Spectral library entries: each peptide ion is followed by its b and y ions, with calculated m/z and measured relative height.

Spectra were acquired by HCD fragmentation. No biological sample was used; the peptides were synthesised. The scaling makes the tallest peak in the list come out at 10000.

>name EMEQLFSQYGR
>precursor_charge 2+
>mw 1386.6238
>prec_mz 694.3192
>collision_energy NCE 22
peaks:
peak 175.119 1000 "y1"
peak 232.140 2300 "y2"
peak 261.090 1300 "b2"
peak 390.133 800 "b3"
peak 395.204 2800 "y3"
peak 435.727 100 "y7++"
peak 499.756 600 "y8++"
peak 518.192 1200 "b4"
peak 523.262 1801 "y4"
peak 564.278 1100 "y9++"
peak 610.294 8799 "y5"
peak 629.798 300 "y10++"
peak 631.276 2300 "b5"
peak 757.363 10000 "y6"
peak 778.344 1000 "b6"
peak 865.376 200 "b7"
peak 870.447 3501 "y7"
peak 993.435 200 "b8"
peak 998.505 1500 "y8"
peak 1127.548 1300 "y9"
peak 1156.498 200 "b9"
$$$$

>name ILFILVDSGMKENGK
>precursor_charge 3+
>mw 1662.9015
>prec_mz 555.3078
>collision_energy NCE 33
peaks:
peak 147.113 1200 "y1"
peak 204.134 800 "y2"
peak 227.175 8999 "b2"
peak 318.177 800 "y3"
peak 374.244 6099 "b3"
peak 382.192 300 "y7++"
peak 425.708 1801 "y8++"
peak 447.220 900 "y4"
peak 483.221 2100 "y9++"
peak 487.328 500 "b4"
peak 532.756 4800 "y10++"
peak 575.315 1200 "y5"
peak 589.298 10000 "y11++"
peak 645.840 3401 "y12++"
peak 706.355 500 "y6"
peak 719.374 5801 "y13++"
peak 763.377 1700 "y7"
peak 775.916 1300 "y14++"
peak 850.409 3401 "y8"
peak 965.436 7202 "y9"
peak 1064.504 4600 "y10"
peak 1177.588 3701 "y11"
peak 1290.672 300 "y12"
$$$$

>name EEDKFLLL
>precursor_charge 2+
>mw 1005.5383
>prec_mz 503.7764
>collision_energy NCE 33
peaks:
peak 132.102 10000 "y1"
peak 245.186 5244 "y2"
peak 259.092 732 "b2"
peak 502.214 854 "b4"
peak 649.283 1464 "b5"
peak 748.460 1219 "y6"
peak 762.367 4023 "b6"
peak 875.451 854 "b7"
$$$$

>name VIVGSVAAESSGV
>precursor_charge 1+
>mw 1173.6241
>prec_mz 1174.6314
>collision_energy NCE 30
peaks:
peak 175.108 1466 "y2"
peak 213.160 7334 "b2"
peak 312.228 3601 "b3"
peak 349.172 3467 "y4"
peak 369.250 3066 "b4"
peak 456.282 9468 "b5"
peak 549.251 2666 "y6"
peak 555.350 7334 "b6"
peak 620.289 1600 "y7"
peak 626.387 10000 "b7"
peak 697.424 5469 "b8"
peak 826.467 4800 "b9"
$$$$

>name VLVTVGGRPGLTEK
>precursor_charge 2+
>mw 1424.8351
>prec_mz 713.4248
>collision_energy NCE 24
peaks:
peak 147.113 1100 "y1"
peak 213.160 5601 "b2"
peak 276.155 600 "y2"
peak 312.228 2100 "b3"
peak 377.203 800 "y3"
peak 413.276 2400 "b4"
peak 457.756 300 "y9++"
peak 507.291 700 "y10++"
peak 512.344 900 "b5"
peak 557.814 5098 "y11++"
peak 569.366 200 "b6"
peak 607.349 10000 "y12++"
peak 644.361 2600 "y6"
peak 663.891 2900 "y13++"
peak 782.488 2700 "b8"
peak 800.462 200 "y7"
peak 857.484 1400 "y8"
peak 914.505 8799 "y9"
peak 936.562 200 "b10"
peak 1013.574 3301 "y10"
peak 1049.647 800 "b11"
peak 1114.621 5298 "y11"
peak 1150.694 800 "b12"
peak 1213.690 2600 "y12"
peak 1279.737 1300 "b13"
$$$$

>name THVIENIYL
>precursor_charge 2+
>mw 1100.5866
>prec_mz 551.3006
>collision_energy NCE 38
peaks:
peak 132.102 1700 "y1"
peak 239.114 7500 "b2"
peak 290.658 200 "b5++"
peak 295.165 3301 "y2"
peak 338.182 10000 "b3"
peak 451.266 3101 "b4"
peak 580.309 3601 "b5"
peak 694.352 7598 "b6"
peak 807.436 2000 "b7"
$$$$

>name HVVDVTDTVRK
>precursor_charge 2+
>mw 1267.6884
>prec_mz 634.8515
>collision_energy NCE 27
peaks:
peak 147.113 200 "y1"
peak 237.135 8101 "b2"
peak 303.214 100 "y2"
peak 336.203 1200 "b3"
peak 451.230 900 "b4"
peak 503.330 1200 "y4"
peak 516.788 100 "y9++"
peak 550.298 800 "b5"
peak 561.799 600 "b10++"
peak 566.322 1000 "y10++"
peak 618.357 300 "y5"
peak 651.346 100 "b6"
peak 719.405 1100 "y6"
peak 766.373 800 "b7"
peak 818.473 1300 "y7"
peak 933.500 2300 "y8"
peak 1032.568 10000 "y9"
peak 1131.637 1500 "y10"
$$$$

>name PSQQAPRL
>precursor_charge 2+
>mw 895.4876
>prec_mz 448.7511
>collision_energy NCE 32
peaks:
peak 185.092 1200 "b2"
peak 288.203 200 "y2"
peak 313.151 400 "b3"
peak 383.204 300 "b7++"
peak 385.256 2000 "y3"
peak 441.209 400 "b4"
peak 456.293 2800 "y4"
peak 584.352 3799 "y5"
peak 712.410 3899 "y6"
peak 799.442 10000 "y7"
$$$$

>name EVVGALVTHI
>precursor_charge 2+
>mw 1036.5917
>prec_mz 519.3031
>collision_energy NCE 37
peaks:
peak 132.102 300 "y1"
peak 229.118 5298 "b2"
peak 269.161 10000 "y2"
peak 291.684 100 "y5++"
peak 327.203 200 "y6++"
peak 370.208 7002 "y3"
peak 469.277 2800 "y4"
peak 582.361 1899 "y5"
peak 653.398 1000 "y6"
peak 710.420 5000 "y7"
peak 809.488 2000 "y8"
$$$$